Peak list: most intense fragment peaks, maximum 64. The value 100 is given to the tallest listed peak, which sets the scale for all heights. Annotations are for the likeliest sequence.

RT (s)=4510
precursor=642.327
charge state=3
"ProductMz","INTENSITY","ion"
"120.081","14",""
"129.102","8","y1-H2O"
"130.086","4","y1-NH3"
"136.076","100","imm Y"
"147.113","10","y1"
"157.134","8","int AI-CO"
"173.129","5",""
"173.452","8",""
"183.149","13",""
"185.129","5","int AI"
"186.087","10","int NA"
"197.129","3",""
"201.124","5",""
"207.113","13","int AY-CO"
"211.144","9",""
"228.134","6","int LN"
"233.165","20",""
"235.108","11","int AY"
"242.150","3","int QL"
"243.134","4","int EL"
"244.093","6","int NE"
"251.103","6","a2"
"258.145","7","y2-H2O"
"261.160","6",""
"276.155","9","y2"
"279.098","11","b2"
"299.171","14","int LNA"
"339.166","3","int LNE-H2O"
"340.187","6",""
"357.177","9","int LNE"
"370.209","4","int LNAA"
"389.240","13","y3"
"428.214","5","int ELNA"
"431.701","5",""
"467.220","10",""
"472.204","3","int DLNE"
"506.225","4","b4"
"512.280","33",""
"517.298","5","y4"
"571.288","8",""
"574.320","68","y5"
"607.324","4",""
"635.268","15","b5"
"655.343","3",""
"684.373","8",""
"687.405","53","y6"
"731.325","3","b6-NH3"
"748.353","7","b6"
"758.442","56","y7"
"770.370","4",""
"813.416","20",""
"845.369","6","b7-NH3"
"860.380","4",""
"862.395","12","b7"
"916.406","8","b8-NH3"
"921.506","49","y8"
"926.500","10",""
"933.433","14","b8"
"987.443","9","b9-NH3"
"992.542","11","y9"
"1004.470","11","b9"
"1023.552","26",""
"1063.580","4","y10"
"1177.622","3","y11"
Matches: {"YDLNELNAAYAIGQLEK": "99%"}
Chemical formula: C86H133N21O29 | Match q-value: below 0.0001 | Taxon: Sulfurospirillum multivorans | Precursor neutral mass: 1923.959 Da | Order taken from the database: Y1-D2, L3-N4
Likely also present: LFPLEIGGFYK (2+, m/z 642.36): b2 261.160, y5 571.288, y6 684.373, y7 813.416, y8 926.500, y9 1023.552

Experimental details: Species in the dataset: Sulfurospirillum multivorans and Sulfurospirillum cavolei NBRC 109482. Sample details: material: cells; extract: crude extract, short SDS gel cleanup. Protease for the digest: trypsin. Instrument: Orbitrap Fusion; fragmentation: HCD.